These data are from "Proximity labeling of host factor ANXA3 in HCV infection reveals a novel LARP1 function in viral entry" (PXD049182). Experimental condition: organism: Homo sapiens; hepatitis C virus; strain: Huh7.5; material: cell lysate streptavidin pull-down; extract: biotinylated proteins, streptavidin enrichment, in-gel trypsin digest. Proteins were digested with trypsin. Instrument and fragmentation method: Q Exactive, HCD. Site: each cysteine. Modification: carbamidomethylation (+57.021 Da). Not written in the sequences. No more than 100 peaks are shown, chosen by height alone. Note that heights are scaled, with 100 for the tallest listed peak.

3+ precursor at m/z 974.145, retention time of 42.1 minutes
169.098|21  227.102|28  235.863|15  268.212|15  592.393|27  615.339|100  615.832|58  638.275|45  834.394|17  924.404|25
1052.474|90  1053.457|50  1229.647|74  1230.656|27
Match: SHVEDGDIAGAPASSPEAPPAEQDPVQLK[Label:13C(6)15N(2)]
Confidence: 0.60
Fragment assignments:
ion	m/z
AP internal	169.098
PE internal	227.102
y2	268.212
y5	592.393
y11^2	615.339
PPAEQD internal	638.275
b9	924.404
b11	1052.474
y11	1229.647
y11 M+1	1230.656